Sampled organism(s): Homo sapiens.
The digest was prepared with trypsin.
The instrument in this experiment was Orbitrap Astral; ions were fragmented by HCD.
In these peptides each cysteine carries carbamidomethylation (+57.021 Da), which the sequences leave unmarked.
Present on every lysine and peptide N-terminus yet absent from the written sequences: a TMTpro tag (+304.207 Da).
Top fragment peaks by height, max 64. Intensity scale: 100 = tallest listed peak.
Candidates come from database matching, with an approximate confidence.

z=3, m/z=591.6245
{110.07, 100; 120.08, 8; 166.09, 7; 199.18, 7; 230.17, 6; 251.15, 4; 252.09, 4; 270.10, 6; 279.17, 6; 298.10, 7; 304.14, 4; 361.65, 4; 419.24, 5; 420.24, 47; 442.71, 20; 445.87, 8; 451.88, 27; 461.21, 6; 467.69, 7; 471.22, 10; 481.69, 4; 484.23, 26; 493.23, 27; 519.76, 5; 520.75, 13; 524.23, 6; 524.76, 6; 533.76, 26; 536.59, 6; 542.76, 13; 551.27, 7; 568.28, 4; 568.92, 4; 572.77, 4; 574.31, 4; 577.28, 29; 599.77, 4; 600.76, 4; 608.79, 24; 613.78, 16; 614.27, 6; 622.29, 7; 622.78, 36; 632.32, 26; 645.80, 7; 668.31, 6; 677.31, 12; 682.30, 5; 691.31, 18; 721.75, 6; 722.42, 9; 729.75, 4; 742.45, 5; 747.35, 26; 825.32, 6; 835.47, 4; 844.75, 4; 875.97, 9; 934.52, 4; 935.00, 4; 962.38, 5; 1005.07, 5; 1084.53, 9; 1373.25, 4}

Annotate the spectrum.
{"Imm-H": 110.07, "b1": 420.24, "b8++": 622.78, "b6++": 493.23, "b6-H2O++": 484.23, "b4": 747.35, "b7-H2O++": 533.76, "b3": 632.32, "b5++": 442.71, "b9++": 691.31, "b8-H2O++": 613.78, "b7++": 542.76, "b7": 1084.53, "Imm-F": 120.08, "y1": 166.09, "CH internal": 298.10, "CH-CO internal": 270.10, "y11-H2O++": 668.31, "y2": 279.17, "b9-H2O++": 682.30, "HL internal": 251.15}

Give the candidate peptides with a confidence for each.
#1 DPDDHTVCHLLF | 99%

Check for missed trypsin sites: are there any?
The peptide contains none.

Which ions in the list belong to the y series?
y1 and y2.

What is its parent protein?
NADH-cytochrome b5 reductase 3 (CYB5R3, P00387), residues 197 to 208.